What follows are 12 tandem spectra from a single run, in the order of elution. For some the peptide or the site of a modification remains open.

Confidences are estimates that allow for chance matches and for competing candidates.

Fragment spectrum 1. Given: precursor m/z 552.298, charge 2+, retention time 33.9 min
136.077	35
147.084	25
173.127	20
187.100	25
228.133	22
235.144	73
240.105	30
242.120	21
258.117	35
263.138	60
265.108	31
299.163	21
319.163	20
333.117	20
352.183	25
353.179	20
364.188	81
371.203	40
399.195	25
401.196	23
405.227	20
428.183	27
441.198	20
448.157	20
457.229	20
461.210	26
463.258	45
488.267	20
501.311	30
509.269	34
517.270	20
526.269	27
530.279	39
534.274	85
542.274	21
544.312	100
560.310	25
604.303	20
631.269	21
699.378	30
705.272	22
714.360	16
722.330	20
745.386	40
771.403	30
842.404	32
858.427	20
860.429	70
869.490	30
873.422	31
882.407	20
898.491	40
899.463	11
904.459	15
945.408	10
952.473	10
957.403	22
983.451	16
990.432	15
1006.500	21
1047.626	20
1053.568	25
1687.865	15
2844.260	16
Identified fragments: no ion series assigned
Rank 1: no confident match

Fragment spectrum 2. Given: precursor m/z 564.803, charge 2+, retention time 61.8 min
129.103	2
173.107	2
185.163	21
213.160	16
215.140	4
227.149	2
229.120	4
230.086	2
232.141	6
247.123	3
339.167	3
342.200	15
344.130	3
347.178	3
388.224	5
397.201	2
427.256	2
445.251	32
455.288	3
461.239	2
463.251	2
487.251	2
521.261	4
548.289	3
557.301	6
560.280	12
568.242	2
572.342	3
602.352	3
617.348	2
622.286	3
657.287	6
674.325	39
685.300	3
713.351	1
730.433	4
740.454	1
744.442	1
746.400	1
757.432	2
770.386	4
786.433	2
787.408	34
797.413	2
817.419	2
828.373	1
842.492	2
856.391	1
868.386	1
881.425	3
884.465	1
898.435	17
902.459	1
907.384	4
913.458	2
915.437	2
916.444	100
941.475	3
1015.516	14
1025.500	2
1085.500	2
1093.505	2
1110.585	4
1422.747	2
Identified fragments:
* 185.163 = a2
* 213.160 = b2
* 229.120 = internal VE
* 232.141 = y2
* 342.200 = b3
* 388.224 = y4
* 445.251 = y5
* 455.288 = b4
* 560.280 = y6
* 657.287 = y7-NH3
* 674.325 = y7
* 770.386 = y8-NH3
* 787.408 = y8
* 898.435 = y9-H2O
* 916.444 = y9
* 1015.516 = y10
Rank 1: IVEINDGGVGR
ID confidence: possible
Alternative assignments: IVELNDGGVGR - possible
The sequence fits with Ile and with Leu.

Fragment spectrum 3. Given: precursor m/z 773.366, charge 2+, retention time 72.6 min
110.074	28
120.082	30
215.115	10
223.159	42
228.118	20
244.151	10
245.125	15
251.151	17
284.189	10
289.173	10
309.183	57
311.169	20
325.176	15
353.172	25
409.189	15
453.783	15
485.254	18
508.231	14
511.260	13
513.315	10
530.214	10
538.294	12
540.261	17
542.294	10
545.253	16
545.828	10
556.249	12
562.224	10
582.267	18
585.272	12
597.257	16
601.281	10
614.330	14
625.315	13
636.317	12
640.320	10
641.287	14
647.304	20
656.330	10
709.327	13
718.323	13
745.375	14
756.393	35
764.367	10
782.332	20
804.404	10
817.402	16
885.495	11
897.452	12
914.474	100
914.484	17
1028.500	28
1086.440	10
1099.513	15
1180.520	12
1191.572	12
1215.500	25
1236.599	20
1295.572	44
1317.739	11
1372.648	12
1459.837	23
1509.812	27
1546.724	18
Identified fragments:
* 223.159 = a2
* 251.151 = b2
* 540.261 = y10^2
* 582.267 = y11-NH3^2
* 764.367 = precursor-H2O^2
* 1086.440 = b10
* 1215.500 = b11
* 1295.572 = y12
Rank 1: HIDTDMSSAQEIAK
ID confidence: likely
Alternative assignments: HIDTDMSSAQELAK - unlikely
The sequence fits with Ile and with Leu.

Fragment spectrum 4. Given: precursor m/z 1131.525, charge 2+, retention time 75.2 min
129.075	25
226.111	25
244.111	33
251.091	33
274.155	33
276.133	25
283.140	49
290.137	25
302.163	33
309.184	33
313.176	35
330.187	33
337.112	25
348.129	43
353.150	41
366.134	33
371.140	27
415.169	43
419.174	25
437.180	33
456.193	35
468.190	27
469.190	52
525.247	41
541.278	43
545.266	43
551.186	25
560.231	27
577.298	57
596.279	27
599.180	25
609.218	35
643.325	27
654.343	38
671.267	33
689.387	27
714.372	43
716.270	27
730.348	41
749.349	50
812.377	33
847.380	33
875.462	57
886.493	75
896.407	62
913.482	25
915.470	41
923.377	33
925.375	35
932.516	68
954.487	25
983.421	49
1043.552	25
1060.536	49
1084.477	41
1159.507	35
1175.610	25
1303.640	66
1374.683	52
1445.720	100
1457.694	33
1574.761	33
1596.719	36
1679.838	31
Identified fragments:
* 643.325 = y11-H2O^2
* 671.267 = b6-NH3
* 875.462 = y7
* 915.470 = y8-NH3
* 1303.640 = y11
* 1374.683 = y12
* 1445.720 = y13
* 1574.761 = y14
Rank 1: TDQQNTEAAQDQGPQFSLQR
ID confidence: probable
Alternative assignments: -
Modified residues: none
Monoisotopic mass: 2261.0309 Da
Residues whose order the peaks leave open: T1-T6, Q10-G13, P14-R20

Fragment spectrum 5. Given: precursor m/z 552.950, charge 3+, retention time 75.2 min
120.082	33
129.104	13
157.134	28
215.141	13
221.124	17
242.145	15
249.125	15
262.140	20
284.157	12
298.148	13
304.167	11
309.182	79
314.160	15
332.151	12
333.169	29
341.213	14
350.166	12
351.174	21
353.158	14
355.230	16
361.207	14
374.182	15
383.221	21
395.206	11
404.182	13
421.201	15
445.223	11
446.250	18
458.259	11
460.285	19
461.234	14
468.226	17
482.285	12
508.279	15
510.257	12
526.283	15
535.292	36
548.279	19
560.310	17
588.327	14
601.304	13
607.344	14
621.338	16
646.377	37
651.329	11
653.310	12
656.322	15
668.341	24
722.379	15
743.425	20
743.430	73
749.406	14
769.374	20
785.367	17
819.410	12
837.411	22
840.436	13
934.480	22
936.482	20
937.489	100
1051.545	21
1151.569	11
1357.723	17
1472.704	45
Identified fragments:
* 129.104 = y1-H2O
* 262.140 = y2
* 341.213 = b3
* 361.207 = y3
* 460.285 = y4
* 508.279 = b5-H2O
* 646.377 = y6
* 743.430 = y7
* 785.367 = b8
Rank 1: QIVANSGDEPSVVVDK
ID confidence: probable
Alternative assignments: -
Modified residues: none
Monoisotopic mass: 1655.8366 Da
Residues whose order the peaks leave open: Q1-V3, A4-D8, S11-V12, D15-K16

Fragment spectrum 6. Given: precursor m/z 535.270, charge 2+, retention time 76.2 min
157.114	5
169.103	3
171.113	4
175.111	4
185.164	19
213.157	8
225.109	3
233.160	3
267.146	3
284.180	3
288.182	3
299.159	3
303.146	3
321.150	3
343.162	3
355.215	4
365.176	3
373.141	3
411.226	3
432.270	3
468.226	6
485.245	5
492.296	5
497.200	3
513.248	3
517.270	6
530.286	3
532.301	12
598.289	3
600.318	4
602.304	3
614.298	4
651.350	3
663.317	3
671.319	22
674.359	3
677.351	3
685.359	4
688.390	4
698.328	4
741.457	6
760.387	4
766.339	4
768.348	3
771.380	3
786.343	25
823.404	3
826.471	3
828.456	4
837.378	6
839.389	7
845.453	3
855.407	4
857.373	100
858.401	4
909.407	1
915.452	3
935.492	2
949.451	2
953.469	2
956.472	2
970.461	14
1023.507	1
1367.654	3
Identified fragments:
* 185.164 = a2
* 213.157 = b2
* 321.150 = y2-NH3
* 468.226 = y3-NH3
* 485.245 = y3
* 497.200 = internal GEFY
* 614.298 = y4
* 671.319 = y5
* 786.343 = y6
* 857.373 = y7
* 970.461 = y8
Rank 1: VLADGEFYR
ID confidence: confident
Alternative assignments: -
Modified residues: none
Monoisotopic mass: 1068.5240 Da
Residues whose order the peaks leave open: F7-R9

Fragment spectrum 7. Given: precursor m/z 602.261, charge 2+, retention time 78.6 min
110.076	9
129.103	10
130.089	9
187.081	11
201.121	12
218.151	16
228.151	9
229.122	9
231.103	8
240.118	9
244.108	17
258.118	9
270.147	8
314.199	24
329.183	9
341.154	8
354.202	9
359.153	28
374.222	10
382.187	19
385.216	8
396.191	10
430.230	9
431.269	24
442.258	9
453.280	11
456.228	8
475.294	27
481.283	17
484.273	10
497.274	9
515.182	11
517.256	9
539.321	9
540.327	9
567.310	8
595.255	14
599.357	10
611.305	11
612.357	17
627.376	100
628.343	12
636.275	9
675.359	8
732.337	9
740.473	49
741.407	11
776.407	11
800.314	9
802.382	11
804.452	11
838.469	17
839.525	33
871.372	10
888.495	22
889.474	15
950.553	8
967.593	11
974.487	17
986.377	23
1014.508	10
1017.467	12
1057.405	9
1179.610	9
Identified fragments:
* 129.103 = y1-H2O
* 201.121 = y2-NH3
* 218.151 = y2
* 595.255 = y5
* 986.377 = b9
* 1017.467 = y9
* 1057.405 = b10
Rank 1: ADGDLHC[+45.9877]LDAK
ID confidence: probable
Alternative assignments: -

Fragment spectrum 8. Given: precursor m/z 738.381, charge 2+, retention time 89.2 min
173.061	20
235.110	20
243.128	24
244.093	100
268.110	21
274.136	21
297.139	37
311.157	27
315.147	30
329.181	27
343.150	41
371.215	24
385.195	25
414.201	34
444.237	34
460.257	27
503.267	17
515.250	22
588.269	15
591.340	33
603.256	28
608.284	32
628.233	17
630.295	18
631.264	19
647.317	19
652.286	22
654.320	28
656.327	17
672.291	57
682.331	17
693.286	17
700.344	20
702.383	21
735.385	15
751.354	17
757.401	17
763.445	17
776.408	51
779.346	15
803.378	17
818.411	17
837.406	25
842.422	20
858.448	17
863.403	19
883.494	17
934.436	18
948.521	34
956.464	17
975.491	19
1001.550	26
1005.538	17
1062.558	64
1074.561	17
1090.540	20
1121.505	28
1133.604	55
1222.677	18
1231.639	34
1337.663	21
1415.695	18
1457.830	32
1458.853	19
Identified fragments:
* 244.093 = b3
* 414.201 = b5
* 503.267 = y11^2
* 763.445 = y7
* 948.521 = y10
* 1005.538 = y11
* 1062.558 = y12
* 1133.604 = y13
Rank 1: DGAVAGGGGATAMTVLK
ID confidence: probable
Alternative assignments: -
Modified residues: none
Monoisotopic mass: 1474.7450 Da
Residues whose order the peaks leave open: D1-A3, G8-A10, T11-K17

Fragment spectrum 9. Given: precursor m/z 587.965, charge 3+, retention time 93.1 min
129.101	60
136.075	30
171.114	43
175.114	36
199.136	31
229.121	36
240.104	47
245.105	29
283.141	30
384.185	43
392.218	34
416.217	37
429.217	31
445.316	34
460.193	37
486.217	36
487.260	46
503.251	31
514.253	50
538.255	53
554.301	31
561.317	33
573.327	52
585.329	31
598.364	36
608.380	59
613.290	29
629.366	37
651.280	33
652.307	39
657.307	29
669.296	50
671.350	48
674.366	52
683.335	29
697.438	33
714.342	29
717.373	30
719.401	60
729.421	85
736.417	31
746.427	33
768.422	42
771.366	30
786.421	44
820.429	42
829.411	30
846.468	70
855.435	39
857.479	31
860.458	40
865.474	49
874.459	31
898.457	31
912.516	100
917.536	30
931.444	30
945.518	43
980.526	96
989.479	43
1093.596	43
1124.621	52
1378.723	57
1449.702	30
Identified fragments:
* 129.101 = y1-H2O
* 136.075 = imm Y
* 171.114 = a2
* 283.141 = internal PNA
* 384.185 = b4
* 445.316 = y4
* 486.217 = internal LDEQ
* 538.255 = b6
* 608.380 = y5
* 651.280 = b7-H2O
* 669.296 = b7
* 719.401 = y6-NH3
* 865.474 = y7
* 1093.596 = y9
* 1378.723 = y12
Rank 1: TPNAPGMLDEQYGLKK
ID confidence: probable
Alternative assignments: -
Modified residues: none
Monoisotopic mass: 1760.8767 Da
Residues whose order the peaks leave open: T1-A4, P5-G6, L8-D9, E10-Q11, G13-K16

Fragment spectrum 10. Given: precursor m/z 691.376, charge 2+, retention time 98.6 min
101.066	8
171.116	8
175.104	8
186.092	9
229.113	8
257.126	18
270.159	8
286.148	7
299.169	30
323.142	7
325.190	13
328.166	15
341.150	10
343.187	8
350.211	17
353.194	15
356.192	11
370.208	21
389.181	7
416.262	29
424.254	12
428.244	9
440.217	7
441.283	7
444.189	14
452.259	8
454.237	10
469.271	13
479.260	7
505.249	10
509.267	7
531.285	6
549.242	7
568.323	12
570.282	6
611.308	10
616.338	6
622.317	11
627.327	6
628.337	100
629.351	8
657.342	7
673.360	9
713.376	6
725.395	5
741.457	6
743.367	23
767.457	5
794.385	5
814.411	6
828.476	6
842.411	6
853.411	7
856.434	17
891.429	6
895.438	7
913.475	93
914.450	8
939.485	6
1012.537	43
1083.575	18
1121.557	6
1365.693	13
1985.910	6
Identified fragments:
* 299.169 = b3
* 356.192 = internal GQAV
* 370.208 = b4
* 416.262 = y3
* 441.283 = a5
* 469.271 = b5
* 509.267 = b6-NH3
* 531.285 = y4
* 611.308 = y5-NH3
* 628.337 = y5
* 743.367 = y6
* 913.475 = y8
* 1012.537 = y9
* 1083.575 = y10
Rank 1: LGQAVGLDPDQLR
ID confidence: confident
Alternative assignments: -
Modified residues: none
Monoisotopic mass: 1380.7361 Da
Residues whose order the peaks leave open: L1-Q3, G6-L7, Q11-R13

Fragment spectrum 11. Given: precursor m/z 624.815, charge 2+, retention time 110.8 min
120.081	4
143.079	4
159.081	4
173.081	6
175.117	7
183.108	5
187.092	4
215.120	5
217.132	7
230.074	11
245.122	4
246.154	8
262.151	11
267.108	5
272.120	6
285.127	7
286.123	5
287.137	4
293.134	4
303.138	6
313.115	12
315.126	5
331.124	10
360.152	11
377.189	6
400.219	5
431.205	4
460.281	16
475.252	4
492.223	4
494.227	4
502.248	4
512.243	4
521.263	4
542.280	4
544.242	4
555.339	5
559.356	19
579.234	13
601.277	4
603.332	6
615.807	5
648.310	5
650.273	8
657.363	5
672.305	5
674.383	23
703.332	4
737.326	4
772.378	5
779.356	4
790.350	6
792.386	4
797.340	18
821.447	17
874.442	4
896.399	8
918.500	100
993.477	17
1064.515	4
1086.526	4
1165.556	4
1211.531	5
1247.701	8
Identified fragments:
* 120.081 = imm F
* 175.117 = y1
* 230.074 = b3
* 246.154 = y2
* 313.115 = b4-H2O
* 331.124 = b4
* 360.152 = internal PFD
* 460.281 = y4
* 559.356 = y5
* 615.807 = precursor-H2O^2
* 657.363 = y6-NH3
* 674.383 = y6
* 821.447 = y7
* 918.500 = y8
Rank 1: DGGTPFDVTLAR
ID confidence: confident
Alternative assignments: -
Modified residues: none
Monoisotopic mass: 1247.6146 Da
Residues whose order the peaks leave open: D1-G3, T9-L10

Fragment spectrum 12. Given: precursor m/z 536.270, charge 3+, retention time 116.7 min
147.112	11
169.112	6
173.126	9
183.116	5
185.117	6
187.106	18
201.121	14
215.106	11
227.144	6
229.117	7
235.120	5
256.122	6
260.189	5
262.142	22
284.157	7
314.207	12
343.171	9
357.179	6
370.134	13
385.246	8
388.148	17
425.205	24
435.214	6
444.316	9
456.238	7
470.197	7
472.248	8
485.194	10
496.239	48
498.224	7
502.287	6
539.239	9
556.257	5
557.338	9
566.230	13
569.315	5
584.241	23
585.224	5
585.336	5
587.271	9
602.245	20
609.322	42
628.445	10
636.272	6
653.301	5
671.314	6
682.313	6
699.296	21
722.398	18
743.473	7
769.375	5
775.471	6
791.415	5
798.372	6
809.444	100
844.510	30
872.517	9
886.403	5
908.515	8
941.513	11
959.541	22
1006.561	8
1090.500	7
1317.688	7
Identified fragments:
* 147.112 = y1
* 187.106 = a2
* 215.106 = b2
* 262.142 = y2
* 314.207 = internal SLI
* 385.246 = internal SLIA
* 388.148 = internal QGSD
* 425.205 = y3
* 470.197 = b5-NH3
* 496.239 = y4
* 584.241 = b6-H2O
* 585.224 = b6-NH3
* 602.245 = b6
* 609.322 = y5
* 699.296 = b7
* 722.398 = y6
* 791.415 = y7-H2O
* 798.372 = b8
* 809.444 = y7
* 908.515 = y8
Rank 1: DVQGSDPVSLIAYDK
ID confidence: confident
Alternative assignments: -
Modified residues: none
Monoisotopic mass: 1605.7886 Da
Residues whose order the peaks leave open: D1-V2, Q3-D6

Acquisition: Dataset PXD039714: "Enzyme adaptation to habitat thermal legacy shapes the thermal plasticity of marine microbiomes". Sample conditions: organism: marine sediment microbial community; material: marine sediment proteome. Proteolytic enzyme: trypsin. For these measurements the instrument was TripleTOF 5600.